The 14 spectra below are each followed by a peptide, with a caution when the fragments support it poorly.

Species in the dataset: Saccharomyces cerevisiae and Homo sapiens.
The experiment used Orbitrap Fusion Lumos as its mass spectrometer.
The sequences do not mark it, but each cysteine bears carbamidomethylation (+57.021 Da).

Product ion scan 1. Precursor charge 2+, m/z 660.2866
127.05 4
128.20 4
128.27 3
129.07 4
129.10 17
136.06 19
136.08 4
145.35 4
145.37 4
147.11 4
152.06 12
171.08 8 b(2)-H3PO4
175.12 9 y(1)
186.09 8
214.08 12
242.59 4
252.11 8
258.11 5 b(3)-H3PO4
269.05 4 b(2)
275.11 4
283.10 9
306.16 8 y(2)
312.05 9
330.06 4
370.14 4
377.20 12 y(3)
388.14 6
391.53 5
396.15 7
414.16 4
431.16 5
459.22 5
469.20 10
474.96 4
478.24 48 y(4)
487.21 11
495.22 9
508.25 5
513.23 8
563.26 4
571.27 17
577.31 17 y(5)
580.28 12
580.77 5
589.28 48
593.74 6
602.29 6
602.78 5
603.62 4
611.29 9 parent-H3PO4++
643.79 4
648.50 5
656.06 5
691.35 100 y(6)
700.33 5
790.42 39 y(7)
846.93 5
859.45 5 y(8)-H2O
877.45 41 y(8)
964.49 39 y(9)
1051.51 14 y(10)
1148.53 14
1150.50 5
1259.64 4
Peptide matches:
- TS(+79.97)SSSVNVTAMR (confidence 0.70)
- T(+79.97)SSSSVNVTAMR (confidence 0.25)

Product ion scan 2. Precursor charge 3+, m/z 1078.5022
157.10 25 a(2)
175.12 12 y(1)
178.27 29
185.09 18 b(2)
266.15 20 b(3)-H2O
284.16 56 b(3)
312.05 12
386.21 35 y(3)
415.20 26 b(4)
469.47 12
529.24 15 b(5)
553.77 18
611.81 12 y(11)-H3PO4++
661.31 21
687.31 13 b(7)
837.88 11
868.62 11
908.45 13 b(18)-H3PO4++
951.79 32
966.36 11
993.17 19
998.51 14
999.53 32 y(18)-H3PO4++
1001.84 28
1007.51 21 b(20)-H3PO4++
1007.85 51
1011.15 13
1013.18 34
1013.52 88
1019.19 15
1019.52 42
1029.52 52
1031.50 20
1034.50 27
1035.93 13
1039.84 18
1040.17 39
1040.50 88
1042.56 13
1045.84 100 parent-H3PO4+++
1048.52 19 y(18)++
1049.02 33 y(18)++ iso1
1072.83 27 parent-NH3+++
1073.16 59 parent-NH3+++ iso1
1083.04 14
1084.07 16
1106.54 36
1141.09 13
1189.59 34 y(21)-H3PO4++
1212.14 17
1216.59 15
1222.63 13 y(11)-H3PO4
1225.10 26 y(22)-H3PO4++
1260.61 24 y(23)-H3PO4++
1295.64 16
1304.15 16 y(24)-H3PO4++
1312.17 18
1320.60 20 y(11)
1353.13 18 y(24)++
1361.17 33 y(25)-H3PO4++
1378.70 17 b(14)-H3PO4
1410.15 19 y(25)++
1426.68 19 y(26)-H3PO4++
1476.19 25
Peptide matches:
- SPVMNSAANVS(+79.97)PLKQTHAPTTPNRTS(+79.97)PNR (confidence 0.60)
- SPVMNSAANVS(+79.97)PLKQTHAPTT(+79.97)PNRTSPNR (confidence 0.20)
- SPVMNSAANVS(+79.97)PLKQTHAPTTPNRT(+79.97)SPNR (confidence 0.10)
- SPVMNSAANVS(+79.97)PLKQTHAPT(+79.97)TPNRTSPNR (confidence 0.05)

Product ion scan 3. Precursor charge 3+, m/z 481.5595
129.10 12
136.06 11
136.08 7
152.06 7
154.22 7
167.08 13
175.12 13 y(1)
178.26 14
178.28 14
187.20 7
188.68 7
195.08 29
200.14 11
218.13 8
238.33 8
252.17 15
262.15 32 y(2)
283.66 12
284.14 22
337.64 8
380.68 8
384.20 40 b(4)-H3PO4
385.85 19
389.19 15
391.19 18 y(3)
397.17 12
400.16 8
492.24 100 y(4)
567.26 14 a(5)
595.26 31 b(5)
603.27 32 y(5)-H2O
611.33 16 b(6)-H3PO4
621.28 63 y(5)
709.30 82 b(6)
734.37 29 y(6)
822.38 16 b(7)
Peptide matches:
- SRS(+79.97)AINIETESR (confidence 0.55)
- S(+79.97)RSAINIETESR (confidence 0.45)

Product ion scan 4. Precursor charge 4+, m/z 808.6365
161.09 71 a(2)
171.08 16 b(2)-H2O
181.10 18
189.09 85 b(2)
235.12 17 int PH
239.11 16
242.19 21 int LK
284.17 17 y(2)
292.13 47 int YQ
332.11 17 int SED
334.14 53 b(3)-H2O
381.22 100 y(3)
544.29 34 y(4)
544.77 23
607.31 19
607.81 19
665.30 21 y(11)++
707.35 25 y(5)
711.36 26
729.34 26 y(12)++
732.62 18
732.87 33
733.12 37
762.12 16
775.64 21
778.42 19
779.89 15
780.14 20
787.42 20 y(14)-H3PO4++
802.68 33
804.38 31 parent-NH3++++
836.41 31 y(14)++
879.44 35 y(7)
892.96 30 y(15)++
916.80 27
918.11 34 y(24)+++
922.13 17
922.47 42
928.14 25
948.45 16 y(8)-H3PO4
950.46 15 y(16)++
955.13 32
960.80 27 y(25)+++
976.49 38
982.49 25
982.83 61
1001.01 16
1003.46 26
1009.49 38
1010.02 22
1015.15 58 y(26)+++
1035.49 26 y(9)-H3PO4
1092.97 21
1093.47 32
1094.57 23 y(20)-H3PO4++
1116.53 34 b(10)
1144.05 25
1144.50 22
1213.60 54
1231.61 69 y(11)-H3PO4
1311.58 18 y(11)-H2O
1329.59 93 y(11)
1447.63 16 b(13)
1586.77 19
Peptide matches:
- STYQESLHGISEDLTLKPVSS(+79.97)ATYYPHK (confidence 0.70)
- STYQESLHGISEDLTLKPVS(+79.97)SATYYPHK (confidence 0.20)
- STYQESLHGISEDLTLKPVSSAT(+79.97)YYPHK (confidence 0.10)

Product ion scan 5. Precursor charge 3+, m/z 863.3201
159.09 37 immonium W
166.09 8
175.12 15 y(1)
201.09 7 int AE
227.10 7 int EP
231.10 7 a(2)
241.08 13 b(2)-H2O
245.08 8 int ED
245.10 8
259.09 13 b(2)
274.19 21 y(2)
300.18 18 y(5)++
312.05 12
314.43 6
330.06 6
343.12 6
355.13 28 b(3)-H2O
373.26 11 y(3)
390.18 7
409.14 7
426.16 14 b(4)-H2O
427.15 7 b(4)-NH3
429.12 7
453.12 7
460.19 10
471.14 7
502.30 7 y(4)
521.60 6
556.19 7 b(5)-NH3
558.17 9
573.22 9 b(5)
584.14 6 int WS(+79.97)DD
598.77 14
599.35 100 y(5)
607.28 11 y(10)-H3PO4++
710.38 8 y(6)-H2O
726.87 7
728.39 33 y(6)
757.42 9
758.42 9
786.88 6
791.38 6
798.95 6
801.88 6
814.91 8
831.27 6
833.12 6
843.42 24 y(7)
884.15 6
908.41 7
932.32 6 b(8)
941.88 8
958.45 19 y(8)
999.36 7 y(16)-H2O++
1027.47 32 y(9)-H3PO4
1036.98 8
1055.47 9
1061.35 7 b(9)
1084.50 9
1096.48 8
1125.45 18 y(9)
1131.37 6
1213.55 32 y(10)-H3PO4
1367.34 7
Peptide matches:
- EENAEEDDESEWS(+79.97)DDEPEVVR (confidence 0.99)
Explained intensity: 68%

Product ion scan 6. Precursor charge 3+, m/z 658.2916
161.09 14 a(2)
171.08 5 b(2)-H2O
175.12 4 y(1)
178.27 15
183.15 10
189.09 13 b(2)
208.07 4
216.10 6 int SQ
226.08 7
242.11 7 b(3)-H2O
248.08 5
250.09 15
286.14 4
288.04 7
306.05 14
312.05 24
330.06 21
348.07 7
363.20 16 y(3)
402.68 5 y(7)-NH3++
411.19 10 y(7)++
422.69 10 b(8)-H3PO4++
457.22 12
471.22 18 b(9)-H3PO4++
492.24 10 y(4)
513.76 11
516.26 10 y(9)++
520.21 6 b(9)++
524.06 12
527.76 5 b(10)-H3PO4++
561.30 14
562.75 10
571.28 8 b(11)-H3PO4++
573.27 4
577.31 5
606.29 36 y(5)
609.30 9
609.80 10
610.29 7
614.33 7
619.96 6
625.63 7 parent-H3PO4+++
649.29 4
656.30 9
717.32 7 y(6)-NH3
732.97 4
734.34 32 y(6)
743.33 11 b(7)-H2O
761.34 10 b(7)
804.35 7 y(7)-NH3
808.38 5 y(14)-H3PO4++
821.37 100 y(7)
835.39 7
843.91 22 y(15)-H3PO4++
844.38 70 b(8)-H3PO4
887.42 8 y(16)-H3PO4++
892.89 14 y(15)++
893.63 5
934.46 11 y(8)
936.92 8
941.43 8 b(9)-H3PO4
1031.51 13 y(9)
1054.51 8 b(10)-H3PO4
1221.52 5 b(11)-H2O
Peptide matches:
- TSATREDT(+79.97)PLSQNESTR (confidence 0.95)
Explained intensity: 65%

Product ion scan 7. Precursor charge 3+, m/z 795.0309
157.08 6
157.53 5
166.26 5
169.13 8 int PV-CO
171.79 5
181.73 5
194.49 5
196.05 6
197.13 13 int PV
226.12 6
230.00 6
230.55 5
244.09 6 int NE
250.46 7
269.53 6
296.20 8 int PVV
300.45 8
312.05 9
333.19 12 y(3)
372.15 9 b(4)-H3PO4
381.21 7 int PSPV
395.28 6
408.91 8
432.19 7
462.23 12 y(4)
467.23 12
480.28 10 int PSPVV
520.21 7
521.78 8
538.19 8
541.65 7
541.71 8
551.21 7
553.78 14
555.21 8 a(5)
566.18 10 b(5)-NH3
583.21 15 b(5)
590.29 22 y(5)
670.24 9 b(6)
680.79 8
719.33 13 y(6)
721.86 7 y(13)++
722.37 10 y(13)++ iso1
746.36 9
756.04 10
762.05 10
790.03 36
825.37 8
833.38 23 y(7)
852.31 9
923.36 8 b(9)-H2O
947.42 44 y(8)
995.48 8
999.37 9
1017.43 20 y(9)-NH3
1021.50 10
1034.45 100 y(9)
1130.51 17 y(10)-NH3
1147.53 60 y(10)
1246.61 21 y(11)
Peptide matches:
- S(+79.97)TSNLSSPSPVVLSNNEQESAR (confidence 0.40)
- STS(+79.97)NLSSPSPVVLSNNEQESAR (confidence 0.30)
- ST(+79.97)SNLSSPSPVVLSNNEQESAR (confidence 0.15)

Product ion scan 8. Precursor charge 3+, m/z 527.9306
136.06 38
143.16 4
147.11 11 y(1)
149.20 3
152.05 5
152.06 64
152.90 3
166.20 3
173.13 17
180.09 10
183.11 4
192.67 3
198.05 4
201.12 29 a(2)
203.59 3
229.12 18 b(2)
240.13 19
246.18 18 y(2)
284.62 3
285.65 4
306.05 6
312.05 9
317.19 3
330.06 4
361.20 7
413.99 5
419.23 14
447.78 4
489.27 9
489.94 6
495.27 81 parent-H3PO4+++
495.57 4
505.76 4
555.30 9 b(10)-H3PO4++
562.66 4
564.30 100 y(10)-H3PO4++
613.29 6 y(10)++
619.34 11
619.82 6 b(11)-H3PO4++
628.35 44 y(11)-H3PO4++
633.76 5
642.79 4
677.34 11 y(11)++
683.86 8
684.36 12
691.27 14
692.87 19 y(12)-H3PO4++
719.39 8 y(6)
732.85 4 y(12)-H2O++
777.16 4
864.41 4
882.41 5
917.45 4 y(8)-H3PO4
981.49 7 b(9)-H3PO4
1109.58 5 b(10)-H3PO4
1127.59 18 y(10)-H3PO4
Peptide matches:
- VEKPIS(+79.97)ESEKEVK (confidence 0.90)
- VEKPISES(+79.97)EKEVK (confidence 0.10)
Explained intensity: 54%

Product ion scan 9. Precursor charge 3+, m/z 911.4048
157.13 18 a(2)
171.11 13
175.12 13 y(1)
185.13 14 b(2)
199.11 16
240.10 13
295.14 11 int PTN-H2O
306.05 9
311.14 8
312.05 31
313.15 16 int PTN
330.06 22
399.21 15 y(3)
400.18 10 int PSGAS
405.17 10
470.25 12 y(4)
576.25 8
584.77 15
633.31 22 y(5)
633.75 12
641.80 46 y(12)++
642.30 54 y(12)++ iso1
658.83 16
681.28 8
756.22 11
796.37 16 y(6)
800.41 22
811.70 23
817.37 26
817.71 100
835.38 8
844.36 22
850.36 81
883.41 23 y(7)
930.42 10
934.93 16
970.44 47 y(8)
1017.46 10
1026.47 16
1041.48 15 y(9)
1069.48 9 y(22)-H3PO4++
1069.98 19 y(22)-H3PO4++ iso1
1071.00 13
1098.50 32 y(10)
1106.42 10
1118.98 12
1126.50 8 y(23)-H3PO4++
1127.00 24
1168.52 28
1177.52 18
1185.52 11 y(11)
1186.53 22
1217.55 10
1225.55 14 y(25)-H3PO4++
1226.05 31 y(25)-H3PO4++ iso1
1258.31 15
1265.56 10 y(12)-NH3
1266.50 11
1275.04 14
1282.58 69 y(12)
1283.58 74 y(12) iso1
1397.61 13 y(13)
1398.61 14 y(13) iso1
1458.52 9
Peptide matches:
- LAPTNS(+79.97)GGSGGKLDDPSGASSYYASHR (confidence 0.65)
- LAPTNSGGS(+79.97)GGKLDDPSGASSYYASHR (confidence 0.30)

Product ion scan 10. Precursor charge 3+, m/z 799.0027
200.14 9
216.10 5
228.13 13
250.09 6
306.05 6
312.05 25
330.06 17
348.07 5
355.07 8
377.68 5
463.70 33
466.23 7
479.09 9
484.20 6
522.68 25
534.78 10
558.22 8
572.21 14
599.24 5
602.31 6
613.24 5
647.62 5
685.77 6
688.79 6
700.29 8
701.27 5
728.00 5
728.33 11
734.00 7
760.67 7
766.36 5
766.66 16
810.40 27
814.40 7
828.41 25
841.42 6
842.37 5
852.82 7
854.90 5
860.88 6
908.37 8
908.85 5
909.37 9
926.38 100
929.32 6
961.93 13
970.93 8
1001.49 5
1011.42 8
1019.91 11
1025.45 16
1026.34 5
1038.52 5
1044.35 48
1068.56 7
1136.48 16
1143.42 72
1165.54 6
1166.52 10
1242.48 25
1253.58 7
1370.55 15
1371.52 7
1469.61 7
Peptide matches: no confident match

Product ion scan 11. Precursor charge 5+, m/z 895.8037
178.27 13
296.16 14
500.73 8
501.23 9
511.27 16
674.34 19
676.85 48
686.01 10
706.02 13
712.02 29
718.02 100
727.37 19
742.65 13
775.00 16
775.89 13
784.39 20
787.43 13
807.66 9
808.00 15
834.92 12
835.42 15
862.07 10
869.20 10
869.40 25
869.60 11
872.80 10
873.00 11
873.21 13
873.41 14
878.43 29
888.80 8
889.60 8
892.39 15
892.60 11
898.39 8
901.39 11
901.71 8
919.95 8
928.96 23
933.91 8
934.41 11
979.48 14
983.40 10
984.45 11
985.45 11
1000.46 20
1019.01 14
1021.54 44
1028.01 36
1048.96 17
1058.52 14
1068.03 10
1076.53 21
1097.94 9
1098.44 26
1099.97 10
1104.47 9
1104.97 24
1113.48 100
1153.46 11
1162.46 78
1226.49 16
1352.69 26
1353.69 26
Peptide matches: no reliable match

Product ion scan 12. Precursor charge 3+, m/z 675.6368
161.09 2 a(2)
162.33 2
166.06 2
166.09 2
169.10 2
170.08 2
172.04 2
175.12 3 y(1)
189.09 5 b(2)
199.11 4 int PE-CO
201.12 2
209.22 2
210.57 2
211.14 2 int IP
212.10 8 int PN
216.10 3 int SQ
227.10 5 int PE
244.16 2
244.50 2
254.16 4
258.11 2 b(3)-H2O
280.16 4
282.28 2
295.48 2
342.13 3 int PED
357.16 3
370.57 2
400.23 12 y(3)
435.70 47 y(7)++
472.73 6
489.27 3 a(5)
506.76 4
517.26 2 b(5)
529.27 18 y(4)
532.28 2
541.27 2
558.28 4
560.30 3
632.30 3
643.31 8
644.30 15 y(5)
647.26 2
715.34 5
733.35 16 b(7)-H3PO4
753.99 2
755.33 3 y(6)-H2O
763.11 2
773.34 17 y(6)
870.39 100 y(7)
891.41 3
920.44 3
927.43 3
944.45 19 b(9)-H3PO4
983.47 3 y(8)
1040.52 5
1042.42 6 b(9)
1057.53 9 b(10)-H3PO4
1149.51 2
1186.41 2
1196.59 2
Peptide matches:
- TSSQLS(+79.97)FPNIPEDEPQR (confidence 0.95)
Explained intensity: 75%

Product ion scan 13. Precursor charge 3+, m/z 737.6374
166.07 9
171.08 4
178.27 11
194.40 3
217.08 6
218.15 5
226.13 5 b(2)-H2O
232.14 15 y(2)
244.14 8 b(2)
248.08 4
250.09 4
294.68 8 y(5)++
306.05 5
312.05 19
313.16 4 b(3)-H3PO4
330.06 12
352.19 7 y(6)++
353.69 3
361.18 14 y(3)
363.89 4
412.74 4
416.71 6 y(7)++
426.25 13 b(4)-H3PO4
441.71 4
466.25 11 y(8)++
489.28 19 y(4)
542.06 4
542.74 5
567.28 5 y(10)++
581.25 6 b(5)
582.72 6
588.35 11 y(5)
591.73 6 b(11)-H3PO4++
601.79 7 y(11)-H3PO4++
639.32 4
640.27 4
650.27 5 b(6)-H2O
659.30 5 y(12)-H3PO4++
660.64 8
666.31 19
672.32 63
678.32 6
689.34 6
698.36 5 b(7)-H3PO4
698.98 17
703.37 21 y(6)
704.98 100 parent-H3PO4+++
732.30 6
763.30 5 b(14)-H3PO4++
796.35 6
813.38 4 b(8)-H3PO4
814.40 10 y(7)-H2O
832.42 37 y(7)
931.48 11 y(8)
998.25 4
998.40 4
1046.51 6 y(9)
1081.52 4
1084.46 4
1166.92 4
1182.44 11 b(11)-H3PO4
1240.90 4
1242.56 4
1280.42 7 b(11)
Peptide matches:
- RSS(+79.97)IGSQDS(+79.97)SDVEDVKEGR (confidence 0.55)
- RS(+79.97)SIGSQDS(+79.97)SDVEDVKEGR (confidence 0.25)
- RSS(+79.97)IGSQDSS(+79.97)DVEDVKEGR (confidence 0.10)

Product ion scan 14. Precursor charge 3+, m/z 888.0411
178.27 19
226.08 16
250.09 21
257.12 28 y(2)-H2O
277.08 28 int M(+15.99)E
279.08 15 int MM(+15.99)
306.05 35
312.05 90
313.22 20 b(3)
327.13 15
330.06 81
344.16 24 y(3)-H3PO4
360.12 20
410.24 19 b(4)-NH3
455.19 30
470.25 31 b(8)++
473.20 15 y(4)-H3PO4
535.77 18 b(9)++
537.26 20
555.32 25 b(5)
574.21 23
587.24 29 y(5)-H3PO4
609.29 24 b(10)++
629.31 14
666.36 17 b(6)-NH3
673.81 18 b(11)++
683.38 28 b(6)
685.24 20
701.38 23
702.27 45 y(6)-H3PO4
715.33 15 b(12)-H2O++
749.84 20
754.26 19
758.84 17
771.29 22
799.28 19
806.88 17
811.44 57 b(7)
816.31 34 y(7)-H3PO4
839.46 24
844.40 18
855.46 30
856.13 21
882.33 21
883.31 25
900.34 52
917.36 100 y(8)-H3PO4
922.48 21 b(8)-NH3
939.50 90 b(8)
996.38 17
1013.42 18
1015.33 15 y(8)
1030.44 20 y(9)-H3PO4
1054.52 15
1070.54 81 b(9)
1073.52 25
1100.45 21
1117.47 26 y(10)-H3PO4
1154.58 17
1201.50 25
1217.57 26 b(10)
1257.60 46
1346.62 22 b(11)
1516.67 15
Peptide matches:
- KLANQQQQMM(+15.99)ETSITNDNES(+79.97)QQ (confidence 0.95)
Explained intensity: 49%